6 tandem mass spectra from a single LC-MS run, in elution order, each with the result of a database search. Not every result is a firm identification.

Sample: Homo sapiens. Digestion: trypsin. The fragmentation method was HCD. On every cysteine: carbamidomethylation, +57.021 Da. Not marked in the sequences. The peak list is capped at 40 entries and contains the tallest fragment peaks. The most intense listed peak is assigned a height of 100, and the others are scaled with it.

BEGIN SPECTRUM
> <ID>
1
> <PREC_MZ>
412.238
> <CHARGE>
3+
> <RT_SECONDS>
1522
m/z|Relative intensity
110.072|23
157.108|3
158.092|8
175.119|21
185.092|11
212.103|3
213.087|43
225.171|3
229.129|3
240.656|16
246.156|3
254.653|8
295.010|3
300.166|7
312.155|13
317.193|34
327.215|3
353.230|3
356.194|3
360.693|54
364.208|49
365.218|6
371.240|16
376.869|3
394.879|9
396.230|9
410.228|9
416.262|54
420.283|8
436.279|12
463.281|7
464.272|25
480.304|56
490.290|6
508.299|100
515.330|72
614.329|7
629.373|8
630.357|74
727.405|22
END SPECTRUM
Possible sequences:
- RLTHPN[Deamidated]VVAAR | 99%
Ions assigned: 110.072 [H immonium]; 157.108 [y1-H2O]; 158.092 [y1-NH3]; 175.119 [y1]; 185.092 [PN[Deamidated]-CO internal]; 213.087 [PN[Deamidated] internal]; 229.129 [y2-NH3]; 246.156 [y2]; 254.653 [b4^2]; 300.166 [y3-NH3]; 312.155 [PN[Deamidated]V internal]; 317.193 [y3]; 353.230 [b3-H2O]; 360.693 [b6^2]; 364.208 [y7^2]; 371.240 [b3]; 410.228 [b7^2]; 416.262 [y4]; 480.304 [a4]; 490.290 [b4-H2O]; 508.299 [b4]; 515.330 [y5]; 630.357 [y6]; 727.405 [y7]

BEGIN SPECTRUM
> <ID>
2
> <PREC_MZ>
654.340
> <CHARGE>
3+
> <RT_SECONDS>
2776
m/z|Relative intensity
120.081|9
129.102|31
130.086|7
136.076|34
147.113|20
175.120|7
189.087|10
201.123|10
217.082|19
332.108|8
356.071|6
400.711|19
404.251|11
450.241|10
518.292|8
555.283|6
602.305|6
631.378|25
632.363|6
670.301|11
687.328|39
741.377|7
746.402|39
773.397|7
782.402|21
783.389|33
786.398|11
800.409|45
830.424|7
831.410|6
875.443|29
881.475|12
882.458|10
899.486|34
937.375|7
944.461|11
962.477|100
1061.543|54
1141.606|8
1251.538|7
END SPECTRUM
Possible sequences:
- QKSEVDIVVSEDLNGTVK isolated at M+1 | 90%
Ions assigned: 120.081 [b2-H2O^2]; 129.102 [y1-H2O]; 130.086 [y1-NH3]; 147.113 [y1]; 189.087 [SE-CO internal]; 201.123 [TV internal]; 217.082 [SE internal]; 332.108 [SED internal]; 400.711 [b7^2]; 404.251 [y4]; 450.241 [b8^2]; 518.292 [y5]; 555.283 [b5-NH3]; 631.378 [y6]; 670.301 [b6-NH3]; 687.328 [b6]; 746.402 [y7]; 782.402 [b7-H2O]; 783.389 [b7-NH3]; 800.409 [b7]; 875.443 [y8]; 881.475 [b8-H2O]; 882.458 [b8-NH3]; 899.486 [b8]; 944.461 [y9-H2O]; 962.477 [y9]; 1061.543 [y10]

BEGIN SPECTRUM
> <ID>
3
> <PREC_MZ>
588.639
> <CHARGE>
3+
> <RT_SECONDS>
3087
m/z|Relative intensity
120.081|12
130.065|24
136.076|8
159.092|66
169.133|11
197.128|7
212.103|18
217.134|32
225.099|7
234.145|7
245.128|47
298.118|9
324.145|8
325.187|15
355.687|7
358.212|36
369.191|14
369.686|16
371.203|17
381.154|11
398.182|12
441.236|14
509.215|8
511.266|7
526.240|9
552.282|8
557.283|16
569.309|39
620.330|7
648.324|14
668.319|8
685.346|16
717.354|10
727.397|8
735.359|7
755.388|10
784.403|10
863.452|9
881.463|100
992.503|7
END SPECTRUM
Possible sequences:
- PFLPNWQPVQWHSK | 99%
Ions assigned: 120.081 [F immonium]; 159.092 [W immonium]; 169.133 [PV-CO internal]; 197.128 [PV internal]; 212.103 [PN internal]; 217.134 [a2]; 225.099 [HS internal]; 234.145 [y2]; 245.128 [b2]; 324.145 [WH internal]; 325.187 [LPN internal]; 358.212 [b3]; 371.203 [y3]; 398.182 [PNW internal]; 441.236 [y7^2]; 511.266 [LPNW internal]; 526.240 [PNWQ internal]; 552.282 [b5-NH3]; 557.283 [y4]; 569.309 [b5]; 648.324 [PVQWH internal]; 668.319 [y5-NH3]; 685.346 [y5]; 727.397 [a6]; 735.359 [PVQWHS internal]; 755.388 [b6]; 784.403 [y6]; 863.452 [y7-H2O]; 881.463 [y7]; 992.503 [y8-NH3]

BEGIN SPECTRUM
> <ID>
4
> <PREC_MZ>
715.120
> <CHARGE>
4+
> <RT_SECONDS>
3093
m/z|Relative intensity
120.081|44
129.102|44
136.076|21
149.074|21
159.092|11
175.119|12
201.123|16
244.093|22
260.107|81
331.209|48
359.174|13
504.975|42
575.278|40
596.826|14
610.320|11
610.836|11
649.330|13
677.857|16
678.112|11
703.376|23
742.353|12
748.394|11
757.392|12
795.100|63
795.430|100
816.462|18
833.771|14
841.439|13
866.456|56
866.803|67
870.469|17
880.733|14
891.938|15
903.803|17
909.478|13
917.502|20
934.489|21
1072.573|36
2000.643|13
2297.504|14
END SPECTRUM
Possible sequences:
- MQVDPQKYKGIFN[Deamidated]GFSVTLKEDGVR | 80%
- MQVDPQ[Deamidated]KYKGIFNGFSVTLKEDGVR | 5%
Too few site-determining ions to place the modification firmly.
Ions assigned (first sequence): 120.081 [F immonium]; 136.076 [Y immonium]; 175.119 [y1]; 201.123 [VT internal]; 260.107 [b2]; 331.209 [y3]; 359.174 [b3]; 575.278 [y5]; 703.376 [y6]; 795.430 [y21^3]; 816.462 [y7]; 833.771 [y22^3]; 866.803 [y23^3]; 909.478 [y24^3]; 917.502 [y8]; 934.489 [y17^2]

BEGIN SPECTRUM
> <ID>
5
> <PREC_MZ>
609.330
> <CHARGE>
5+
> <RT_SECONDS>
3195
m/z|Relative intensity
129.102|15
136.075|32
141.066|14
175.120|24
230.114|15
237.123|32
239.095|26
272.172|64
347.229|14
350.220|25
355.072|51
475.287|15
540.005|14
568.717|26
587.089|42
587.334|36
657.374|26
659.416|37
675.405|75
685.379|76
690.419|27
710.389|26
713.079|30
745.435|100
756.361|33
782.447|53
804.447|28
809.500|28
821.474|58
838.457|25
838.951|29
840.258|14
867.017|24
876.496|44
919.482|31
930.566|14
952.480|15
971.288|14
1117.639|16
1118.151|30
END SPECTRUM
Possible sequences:
- ADTQTYQPYNKDWIKEKIYVLLRR isolated at M+1 | 55%
Ions assigned: 136.075 [Y immonium]; 175.120 [y1]; 659.416 [y10^2]; 713.079 [y16^3]; 745.435 [y17^3]; 930.566 [y14^2]; 1117.639 [y17^2]

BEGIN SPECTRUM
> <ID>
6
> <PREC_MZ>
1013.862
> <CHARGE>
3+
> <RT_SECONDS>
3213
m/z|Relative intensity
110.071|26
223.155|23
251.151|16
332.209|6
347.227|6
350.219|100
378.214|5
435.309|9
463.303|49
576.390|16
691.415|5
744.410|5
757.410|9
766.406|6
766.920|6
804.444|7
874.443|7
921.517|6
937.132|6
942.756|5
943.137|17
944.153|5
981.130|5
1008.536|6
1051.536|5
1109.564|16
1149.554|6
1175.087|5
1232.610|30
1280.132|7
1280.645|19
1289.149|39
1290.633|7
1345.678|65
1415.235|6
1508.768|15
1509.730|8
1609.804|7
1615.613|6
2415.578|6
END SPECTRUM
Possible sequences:
- LVHILN[Deamidated]MVTGTIHTYPVTEDESLQSLK | 90%
Ions assigned: 110.071 [H immonium]; 223.155 [HI-CO internal]; 251.151 [HI internal]; 332.209 [b3-H2O]; 347.227 [y3]; 350.219 [b3]; 435.309 [a4]; 463.303 [b4]; 576.390 [b5]; 691.415 [b6]; 757.410 [b14-H2O^2]; 766.406 [b14^2]; 804.444 [y7]; 921.517 [b8]; 1051.536 [y19-NH3^2]; 1109.564 [y20^2]; 1149.554 [y10]; 1175.087 [y21^2]; 1232.610 [y22^2]; 1280.132 [y23-H2O^2]; 1280.645 [y23-NH3^2]; 1289.149 [y23^2]; 1345.678 [y12]; 1508.768 [y13]; 1609.804 [y14]